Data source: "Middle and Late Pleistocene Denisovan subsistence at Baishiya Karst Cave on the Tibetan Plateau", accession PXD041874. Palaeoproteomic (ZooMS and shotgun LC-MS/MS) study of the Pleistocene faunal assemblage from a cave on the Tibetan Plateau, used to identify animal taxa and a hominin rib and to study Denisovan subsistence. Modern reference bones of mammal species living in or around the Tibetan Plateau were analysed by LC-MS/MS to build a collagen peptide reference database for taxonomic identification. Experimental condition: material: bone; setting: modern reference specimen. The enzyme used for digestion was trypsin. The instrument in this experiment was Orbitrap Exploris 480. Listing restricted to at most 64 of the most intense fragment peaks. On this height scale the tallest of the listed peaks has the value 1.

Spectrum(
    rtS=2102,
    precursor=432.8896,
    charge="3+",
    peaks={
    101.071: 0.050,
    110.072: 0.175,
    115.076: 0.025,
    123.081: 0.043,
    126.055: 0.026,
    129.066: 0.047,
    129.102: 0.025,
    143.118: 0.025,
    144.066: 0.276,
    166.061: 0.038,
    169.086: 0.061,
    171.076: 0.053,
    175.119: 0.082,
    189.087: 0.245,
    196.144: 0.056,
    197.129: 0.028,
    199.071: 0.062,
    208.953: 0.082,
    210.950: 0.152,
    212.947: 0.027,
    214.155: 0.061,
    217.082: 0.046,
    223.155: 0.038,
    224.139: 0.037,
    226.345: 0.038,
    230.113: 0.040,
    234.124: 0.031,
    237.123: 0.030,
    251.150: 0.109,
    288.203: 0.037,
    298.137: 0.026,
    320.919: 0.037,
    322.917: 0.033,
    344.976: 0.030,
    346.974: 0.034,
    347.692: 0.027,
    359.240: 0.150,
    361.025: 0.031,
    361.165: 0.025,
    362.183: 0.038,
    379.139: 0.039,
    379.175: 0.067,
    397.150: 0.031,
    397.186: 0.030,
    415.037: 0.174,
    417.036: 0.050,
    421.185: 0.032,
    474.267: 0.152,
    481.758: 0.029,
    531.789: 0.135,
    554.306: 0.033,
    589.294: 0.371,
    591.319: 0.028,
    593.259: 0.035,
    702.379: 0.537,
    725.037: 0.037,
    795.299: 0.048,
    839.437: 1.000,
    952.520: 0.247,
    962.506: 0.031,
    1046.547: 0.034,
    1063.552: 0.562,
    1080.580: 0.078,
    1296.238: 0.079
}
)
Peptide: DTQLHLDDAIR (speculative, 35%); DTQLHLDDALR (speculative, 30%); DTQIHLDDALR (speculative, 30%)
The sequence fits with Ile and with Leu.
Matched peaks (first sequence):
101.071  imm Q
110.072  imm H
175.119  y1
189.087  a2
199.071  b2-H2O
217.082  b2
223.155  internal LH-CO
230.113  internal TQ
251.150  internal LH
288.203  y2
359.240  y3
474.267  y4
531.789  y9-H2O^2+
589.294  y5
591.319  y10^2+
702.379  y6
839.437  y7
952.520  y8
1063.552  y9-NH3
1080.580  y9